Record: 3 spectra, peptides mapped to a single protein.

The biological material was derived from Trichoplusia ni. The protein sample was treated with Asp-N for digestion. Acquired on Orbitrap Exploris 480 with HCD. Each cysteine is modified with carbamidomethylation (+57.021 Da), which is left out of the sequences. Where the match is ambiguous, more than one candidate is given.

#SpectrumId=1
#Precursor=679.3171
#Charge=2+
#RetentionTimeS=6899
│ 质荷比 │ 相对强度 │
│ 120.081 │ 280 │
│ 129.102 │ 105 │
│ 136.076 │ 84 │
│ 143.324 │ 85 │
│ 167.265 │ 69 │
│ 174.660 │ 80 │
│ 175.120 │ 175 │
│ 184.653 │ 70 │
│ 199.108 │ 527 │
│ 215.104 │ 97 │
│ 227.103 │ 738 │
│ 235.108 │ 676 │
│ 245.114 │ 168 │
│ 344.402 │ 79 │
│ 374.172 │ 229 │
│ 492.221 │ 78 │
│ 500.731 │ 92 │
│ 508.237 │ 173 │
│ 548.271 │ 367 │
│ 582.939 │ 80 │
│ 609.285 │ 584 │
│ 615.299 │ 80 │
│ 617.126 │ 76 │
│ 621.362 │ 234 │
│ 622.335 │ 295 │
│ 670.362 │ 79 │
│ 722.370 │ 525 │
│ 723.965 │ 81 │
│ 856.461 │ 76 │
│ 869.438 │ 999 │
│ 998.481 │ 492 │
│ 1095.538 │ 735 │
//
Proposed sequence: DFPEFLTMMAR (0.99)
Ions assigned: 869.44 (y7); 227.10 (internal-PE); 1095.54 (y9); 235.11 (a2); 609.29 (y5); 199.11 (internal-PE-CO); 722.37 (y6); 998.48 (y8); 548.27 (y9^2); 120.08 (Imm-F); 374.17 (internal-FPE); 175.12 (y1); 508.24 (y4)

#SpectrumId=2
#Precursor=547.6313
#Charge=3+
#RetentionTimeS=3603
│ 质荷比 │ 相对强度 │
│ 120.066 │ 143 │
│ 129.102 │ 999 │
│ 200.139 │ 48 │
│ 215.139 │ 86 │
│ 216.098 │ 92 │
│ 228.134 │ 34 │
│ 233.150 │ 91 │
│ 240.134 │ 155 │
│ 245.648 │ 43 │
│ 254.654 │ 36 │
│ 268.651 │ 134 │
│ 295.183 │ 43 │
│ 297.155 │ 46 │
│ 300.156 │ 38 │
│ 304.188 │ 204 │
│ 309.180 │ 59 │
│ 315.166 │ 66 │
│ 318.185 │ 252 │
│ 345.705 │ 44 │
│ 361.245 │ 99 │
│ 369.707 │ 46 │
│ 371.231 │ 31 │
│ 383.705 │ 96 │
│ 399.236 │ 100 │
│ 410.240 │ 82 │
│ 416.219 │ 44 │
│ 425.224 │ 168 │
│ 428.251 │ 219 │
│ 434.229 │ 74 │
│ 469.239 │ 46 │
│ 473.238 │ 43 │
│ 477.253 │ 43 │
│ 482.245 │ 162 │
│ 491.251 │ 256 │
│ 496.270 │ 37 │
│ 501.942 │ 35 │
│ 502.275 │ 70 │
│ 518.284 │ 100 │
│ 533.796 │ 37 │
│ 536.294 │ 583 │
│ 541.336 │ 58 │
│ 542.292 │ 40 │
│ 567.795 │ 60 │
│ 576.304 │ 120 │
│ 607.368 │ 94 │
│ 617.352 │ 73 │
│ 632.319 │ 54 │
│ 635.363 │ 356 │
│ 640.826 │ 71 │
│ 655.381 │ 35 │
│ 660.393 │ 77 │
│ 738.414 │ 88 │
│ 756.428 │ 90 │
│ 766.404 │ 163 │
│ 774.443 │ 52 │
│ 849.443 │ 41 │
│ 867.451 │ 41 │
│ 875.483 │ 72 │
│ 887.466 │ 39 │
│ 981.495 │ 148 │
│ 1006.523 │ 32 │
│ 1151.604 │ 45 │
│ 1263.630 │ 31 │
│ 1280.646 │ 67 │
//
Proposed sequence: ELRHVMTNLGEKLT (0.99)
Ions assigned: 536.29 (b4); 635.36 (b5); 491.25 (b8^2); 318.19 (b5^2); 428.25 (internal-LGEK); 425.22 (b7-H2O^2); 766.40 (b6); 482.25 (b8-H2O^2); 981.50 (b8); 120.07 (y1); 268.65 (b4^2); 576.30 (b10^2); 399.24 (b3); 518.28 (b4-H2O); 361.25 (y3); 383.71 (b6^2); 607.37 (a5); 216.10 (internal-TN); 233.15 (y2); 756.43 (y13^2); 738.41 (a6); 215.14 (a2); 660.39 (y6); 434.23 (b7^2); 617.35 (b5-H2O); 875.48 (y8); 640.83 (b11^2); 1280.65 (b11); 315.17 (internal-GEK); 567.80 (b10-NH3^2); 309.18 (b5-H2O^2); 774.44 (y7); 200.14 (internal-NL-CO); 297.16 (internal-GEK-H2O); 1151.60 (b10); 245.65 (y4^2); 867.45 (b7); 849.44 (b7-H2O); 300.16 (internal-LGE); 228.13 (internal-NL); 1006.52 (y9); 371.23 (internal-EKL)

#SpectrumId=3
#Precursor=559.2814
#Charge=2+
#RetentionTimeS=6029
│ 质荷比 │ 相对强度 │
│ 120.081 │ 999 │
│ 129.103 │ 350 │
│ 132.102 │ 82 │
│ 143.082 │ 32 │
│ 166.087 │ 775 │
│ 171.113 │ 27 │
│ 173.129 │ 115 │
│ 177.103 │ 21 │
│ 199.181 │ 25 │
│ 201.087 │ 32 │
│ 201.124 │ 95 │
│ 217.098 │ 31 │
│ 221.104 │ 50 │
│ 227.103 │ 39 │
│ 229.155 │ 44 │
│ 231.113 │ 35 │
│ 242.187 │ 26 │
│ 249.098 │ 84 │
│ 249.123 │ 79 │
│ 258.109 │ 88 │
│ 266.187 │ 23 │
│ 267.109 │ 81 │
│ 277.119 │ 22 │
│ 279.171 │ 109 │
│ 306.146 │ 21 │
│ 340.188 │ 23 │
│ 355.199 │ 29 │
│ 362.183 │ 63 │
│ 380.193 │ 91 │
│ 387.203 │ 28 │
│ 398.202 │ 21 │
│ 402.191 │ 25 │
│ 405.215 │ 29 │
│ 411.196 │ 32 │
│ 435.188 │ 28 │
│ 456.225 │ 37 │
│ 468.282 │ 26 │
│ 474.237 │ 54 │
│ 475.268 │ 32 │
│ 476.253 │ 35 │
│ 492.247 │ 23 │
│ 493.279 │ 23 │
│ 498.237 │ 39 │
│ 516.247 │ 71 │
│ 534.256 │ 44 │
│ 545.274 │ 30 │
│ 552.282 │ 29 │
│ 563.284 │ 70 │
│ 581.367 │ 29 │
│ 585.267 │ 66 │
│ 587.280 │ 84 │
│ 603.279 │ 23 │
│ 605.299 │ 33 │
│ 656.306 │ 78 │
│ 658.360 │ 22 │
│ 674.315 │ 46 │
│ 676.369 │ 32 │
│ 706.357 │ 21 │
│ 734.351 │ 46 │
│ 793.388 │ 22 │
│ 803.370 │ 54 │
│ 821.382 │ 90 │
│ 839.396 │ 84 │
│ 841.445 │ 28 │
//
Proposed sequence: EFKEAFSLF (0.99)
Ions assigned: 120.08 (Imm-F); 166.09 (y1); 173.13 (internal-SL-CO); 279.17 (y2); 201.12 (internal-SL); 821.38 (b7-H2O); 587.28 (b5-H2O); 839.40 (b7); 249.12 (a2); 516.25 (b4-H2O); 734.35 (b6-H2O); 534.26 (b4); 476.25 (internal-FKEA); 605.30 (b5); 201.09 (internal-EA); 411.20 (b7-H2O^2); 405.22 (b3); 387.20 (b3-H2O); 435.19 (internal-EAFS); 841.45 (y7); 277.12 (b2); 306.15 (internal-AFS)

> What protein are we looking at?
Calmodulin isoform X1 (LOC113505800, A0A7E5WVW2).

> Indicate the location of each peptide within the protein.
EFKEAFSLF (16-24), DFPEFLTMMAR (69-79), ELRHVMTNLGEKLT (109-122).

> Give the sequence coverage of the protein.
Coverage: 34 of 153 residues, 22%.